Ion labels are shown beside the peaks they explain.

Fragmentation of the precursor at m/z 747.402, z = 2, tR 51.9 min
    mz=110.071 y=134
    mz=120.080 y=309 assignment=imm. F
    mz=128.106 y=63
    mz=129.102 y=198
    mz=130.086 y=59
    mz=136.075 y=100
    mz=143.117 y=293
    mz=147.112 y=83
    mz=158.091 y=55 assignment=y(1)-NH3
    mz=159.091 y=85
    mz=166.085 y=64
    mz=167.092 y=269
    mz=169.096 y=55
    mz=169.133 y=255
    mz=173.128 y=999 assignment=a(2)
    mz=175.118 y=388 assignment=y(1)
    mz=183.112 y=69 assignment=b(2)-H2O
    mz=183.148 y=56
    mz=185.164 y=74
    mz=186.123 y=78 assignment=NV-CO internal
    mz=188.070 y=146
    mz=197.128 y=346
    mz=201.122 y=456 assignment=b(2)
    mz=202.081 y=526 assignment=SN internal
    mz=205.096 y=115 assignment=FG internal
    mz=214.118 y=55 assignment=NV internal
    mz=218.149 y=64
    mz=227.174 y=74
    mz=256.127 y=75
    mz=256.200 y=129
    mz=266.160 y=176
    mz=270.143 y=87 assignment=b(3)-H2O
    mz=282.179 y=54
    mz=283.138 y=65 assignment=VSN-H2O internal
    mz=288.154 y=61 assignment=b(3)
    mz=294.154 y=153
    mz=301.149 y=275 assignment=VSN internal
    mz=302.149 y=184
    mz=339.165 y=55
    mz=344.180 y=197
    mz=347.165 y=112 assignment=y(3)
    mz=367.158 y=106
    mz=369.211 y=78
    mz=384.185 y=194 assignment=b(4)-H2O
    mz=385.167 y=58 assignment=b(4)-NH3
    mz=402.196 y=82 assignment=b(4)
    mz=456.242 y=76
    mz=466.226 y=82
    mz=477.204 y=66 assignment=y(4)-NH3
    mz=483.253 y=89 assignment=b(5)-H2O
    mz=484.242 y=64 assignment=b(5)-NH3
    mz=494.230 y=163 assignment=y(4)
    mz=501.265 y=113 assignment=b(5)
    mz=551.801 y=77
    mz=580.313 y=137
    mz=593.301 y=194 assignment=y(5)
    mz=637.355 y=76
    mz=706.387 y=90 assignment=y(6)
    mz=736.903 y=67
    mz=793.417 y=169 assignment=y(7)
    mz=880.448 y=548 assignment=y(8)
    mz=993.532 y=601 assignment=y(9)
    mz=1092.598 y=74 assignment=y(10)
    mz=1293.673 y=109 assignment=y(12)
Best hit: TVSNVISSIVFGDR (99%)
Chemical formula: C65H108N18O22
Monoisotopic mass: 1492.7886 Da
Share of listed intensity explained: 60%
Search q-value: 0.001
Residues the ladder does not order: T1-V2, G12-D13

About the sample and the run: Proteins were proteolysed with trypsin. How were the ions fragmented? By HCD.